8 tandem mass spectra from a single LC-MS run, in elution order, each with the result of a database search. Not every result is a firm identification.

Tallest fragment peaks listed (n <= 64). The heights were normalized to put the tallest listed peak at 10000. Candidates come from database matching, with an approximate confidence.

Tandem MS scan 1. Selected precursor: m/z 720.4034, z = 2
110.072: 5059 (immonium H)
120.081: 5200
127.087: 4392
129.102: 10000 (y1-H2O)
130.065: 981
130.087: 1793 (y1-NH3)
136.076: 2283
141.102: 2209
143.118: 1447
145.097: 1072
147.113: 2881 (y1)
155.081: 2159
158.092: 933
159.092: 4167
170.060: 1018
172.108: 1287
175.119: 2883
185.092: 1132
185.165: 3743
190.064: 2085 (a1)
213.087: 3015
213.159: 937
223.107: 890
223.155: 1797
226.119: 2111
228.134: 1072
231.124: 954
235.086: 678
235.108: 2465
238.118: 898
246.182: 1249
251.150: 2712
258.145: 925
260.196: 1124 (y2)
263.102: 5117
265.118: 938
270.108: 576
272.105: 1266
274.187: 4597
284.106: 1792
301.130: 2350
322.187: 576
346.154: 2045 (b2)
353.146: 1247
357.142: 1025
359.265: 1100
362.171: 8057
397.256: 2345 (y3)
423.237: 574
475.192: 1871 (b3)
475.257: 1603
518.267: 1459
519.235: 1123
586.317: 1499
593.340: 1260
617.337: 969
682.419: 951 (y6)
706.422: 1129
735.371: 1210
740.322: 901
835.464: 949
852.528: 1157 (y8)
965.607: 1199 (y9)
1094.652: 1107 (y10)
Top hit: [Carbamidomethyl]-C[Carbamidomethyl]KELGITALHIK
Confidence: possible
Other candidates: C[Carbamidomethyl]K[Carbamidomethyl]ELGITALHIK (unlikely)
The doubt is over which residue is modified.

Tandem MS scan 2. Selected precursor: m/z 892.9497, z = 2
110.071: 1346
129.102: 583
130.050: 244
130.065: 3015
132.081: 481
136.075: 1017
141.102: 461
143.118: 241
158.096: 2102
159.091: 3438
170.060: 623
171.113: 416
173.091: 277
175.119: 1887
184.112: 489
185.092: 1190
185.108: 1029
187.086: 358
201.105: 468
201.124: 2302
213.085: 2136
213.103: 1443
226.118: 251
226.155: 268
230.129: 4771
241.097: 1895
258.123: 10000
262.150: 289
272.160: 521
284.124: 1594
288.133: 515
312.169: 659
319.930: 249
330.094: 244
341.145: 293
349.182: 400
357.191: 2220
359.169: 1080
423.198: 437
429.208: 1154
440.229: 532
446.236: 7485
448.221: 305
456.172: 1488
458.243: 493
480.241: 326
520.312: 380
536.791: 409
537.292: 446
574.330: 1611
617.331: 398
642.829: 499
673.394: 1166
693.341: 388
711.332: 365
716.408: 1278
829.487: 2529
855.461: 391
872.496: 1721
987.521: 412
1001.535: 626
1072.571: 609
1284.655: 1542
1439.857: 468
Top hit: unknown

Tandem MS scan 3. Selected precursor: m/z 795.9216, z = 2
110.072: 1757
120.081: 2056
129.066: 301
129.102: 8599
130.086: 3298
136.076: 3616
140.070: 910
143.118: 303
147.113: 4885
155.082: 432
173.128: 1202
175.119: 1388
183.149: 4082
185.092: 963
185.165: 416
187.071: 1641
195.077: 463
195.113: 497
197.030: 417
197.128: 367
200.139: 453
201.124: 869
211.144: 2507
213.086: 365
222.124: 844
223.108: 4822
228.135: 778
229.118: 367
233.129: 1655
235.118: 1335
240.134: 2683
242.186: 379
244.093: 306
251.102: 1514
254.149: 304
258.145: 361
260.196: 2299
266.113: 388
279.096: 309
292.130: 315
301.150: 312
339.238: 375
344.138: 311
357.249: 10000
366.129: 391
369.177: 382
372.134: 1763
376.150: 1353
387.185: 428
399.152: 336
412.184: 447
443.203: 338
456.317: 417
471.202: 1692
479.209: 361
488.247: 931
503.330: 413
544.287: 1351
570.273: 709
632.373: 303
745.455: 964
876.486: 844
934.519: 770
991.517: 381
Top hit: no confident match

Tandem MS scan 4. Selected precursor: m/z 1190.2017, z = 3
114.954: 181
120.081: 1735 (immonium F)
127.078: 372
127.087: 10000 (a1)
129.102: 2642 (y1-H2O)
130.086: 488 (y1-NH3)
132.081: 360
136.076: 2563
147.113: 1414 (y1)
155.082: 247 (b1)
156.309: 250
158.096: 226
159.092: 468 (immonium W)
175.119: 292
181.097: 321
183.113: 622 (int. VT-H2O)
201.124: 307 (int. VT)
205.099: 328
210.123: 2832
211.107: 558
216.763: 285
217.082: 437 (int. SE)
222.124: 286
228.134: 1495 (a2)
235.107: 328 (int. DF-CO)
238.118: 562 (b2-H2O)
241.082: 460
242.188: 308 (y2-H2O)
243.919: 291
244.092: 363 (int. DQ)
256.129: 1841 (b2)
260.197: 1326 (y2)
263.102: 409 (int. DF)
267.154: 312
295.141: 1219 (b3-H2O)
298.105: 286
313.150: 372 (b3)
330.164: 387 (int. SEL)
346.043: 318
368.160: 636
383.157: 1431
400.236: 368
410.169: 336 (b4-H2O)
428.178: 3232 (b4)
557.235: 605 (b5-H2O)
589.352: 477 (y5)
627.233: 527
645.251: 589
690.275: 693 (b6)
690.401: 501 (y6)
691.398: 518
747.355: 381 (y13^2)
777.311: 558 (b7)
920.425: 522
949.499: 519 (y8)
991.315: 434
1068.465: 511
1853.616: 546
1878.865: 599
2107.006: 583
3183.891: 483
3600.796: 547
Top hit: [Carbamidomethyl]-PTGDFDSKPSWADQVEEEGEDDKC[Carbamidomethyl]VTSELLK
Confidence: possible

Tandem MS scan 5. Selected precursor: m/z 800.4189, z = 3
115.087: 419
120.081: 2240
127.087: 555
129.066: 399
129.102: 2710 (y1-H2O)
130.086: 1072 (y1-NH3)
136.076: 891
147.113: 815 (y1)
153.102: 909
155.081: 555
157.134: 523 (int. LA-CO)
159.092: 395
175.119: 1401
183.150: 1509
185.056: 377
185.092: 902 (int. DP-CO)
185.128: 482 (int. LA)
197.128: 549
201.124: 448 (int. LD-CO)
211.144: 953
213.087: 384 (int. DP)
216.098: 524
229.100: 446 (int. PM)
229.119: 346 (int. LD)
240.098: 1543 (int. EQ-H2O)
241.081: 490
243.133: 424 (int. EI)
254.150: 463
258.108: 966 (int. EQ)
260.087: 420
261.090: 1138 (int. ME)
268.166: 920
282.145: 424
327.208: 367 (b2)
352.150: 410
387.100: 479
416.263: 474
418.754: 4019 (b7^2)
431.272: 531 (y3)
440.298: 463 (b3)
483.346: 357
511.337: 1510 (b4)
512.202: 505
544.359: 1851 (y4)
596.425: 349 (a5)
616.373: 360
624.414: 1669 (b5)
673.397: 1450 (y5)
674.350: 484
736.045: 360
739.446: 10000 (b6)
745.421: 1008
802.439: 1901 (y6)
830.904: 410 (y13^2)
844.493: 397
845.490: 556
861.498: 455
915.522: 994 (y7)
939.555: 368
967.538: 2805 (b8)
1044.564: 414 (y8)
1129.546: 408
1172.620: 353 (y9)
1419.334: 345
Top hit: [Carbamidomethyl]-RLLALDPMMEQEIEEIRQK
Confidence: likely

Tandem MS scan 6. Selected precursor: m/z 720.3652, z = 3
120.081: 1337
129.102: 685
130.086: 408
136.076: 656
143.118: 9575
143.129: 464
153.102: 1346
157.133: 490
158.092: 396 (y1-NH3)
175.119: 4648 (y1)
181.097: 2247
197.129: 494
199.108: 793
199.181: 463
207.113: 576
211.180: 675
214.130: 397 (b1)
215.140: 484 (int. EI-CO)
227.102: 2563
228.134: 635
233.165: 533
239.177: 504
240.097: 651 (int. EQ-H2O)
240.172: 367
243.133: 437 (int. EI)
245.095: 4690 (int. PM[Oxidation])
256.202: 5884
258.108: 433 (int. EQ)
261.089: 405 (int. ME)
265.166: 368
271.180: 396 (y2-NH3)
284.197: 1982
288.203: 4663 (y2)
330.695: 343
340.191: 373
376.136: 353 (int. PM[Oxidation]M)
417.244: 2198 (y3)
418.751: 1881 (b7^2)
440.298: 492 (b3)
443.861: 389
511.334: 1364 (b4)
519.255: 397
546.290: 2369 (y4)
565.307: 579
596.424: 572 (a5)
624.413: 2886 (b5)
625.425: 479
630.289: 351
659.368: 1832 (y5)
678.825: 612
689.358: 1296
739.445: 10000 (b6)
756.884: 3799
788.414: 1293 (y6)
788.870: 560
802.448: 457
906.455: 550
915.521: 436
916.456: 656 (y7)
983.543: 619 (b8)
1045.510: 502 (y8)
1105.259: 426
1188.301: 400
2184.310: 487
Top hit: [Carbamidomethyl]-RLLALDPM[Oxidation]MEQEIEEIR
Confidence: likely
Other candidates: [Carbamidomethyl]-RLLALDPMM[Oxidation]EQEIEEIR (unlikely)
The doubt is over which residue is modified.

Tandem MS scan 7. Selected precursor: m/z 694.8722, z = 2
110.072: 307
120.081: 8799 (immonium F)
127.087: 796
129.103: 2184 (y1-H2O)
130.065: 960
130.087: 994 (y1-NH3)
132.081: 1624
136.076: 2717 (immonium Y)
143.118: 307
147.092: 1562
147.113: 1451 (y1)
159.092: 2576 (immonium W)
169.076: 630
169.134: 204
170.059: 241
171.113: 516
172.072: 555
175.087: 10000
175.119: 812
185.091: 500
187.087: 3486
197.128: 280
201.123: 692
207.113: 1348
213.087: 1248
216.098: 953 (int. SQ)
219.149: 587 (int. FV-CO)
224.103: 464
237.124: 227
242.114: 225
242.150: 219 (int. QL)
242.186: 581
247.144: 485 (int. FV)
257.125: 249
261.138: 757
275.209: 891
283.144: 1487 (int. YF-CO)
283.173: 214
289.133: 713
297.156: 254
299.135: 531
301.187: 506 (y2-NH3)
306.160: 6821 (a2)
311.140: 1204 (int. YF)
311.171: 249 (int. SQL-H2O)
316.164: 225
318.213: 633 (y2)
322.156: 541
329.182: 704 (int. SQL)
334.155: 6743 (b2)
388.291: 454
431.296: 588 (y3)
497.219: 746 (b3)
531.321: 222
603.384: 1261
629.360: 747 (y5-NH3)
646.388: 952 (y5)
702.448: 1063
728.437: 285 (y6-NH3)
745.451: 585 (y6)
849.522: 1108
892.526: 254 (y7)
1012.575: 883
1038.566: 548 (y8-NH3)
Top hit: FWYFVSQLK[Carbamyl]K
Confidence: probable

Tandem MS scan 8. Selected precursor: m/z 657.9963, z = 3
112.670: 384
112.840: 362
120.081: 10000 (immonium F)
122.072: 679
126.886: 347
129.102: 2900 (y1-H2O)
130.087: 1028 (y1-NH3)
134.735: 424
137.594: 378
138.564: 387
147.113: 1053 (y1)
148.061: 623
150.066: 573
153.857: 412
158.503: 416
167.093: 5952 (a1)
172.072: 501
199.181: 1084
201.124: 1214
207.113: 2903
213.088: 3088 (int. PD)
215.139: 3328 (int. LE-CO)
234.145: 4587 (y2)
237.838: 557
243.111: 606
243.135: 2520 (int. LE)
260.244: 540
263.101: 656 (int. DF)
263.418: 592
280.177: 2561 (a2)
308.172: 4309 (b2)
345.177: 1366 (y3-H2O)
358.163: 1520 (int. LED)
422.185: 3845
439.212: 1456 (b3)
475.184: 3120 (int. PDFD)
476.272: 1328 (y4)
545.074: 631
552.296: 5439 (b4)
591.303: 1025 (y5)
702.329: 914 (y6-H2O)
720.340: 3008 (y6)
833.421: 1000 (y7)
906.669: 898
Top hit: [Carbamidomethyl]-HLMLPDFDLLEDIESK
Confidence: likely

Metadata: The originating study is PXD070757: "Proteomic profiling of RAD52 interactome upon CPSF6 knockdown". Source species: Homo sapiens. Sample conditions: strain: HEK293T; material: cells; genotype: control shRNA; treatment: RAD52-FLAG bait; extract: anti-FLAG immunoprecipitation. enzyme=trypsin. Instrument: Q Exactive (fragmentation by HCD).